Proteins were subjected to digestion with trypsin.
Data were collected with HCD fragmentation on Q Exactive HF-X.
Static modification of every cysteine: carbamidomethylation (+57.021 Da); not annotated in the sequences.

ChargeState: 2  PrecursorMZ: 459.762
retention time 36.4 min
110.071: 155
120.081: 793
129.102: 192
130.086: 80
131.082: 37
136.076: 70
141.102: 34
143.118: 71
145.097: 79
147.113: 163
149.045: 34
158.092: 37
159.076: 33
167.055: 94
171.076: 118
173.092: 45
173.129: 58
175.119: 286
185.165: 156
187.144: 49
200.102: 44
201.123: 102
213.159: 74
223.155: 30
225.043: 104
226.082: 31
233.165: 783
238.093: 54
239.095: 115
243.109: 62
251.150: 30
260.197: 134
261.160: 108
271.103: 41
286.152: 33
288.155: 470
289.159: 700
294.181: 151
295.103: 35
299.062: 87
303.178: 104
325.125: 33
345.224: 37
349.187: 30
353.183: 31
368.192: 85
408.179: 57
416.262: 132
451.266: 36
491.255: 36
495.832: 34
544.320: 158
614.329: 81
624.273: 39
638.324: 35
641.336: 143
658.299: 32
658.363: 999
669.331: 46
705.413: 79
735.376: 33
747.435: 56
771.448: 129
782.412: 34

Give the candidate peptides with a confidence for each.
- FINQLQR	confident, 99%

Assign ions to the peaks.
175.119 y1, 303.178 y2, 416.262 y3, 544.320 y4, 658.363 y5, 771.448 y6, 261.160 b2, 158.092 y1-NH3, 286.152 y2-NH3, 641.336 y5-NH3, 233.165 a2, 243.109 internal NQ, 120.081 immonium F

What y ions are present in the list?
y1, y2, y3, y4, y5 and y6.

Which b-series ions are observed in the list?
b2.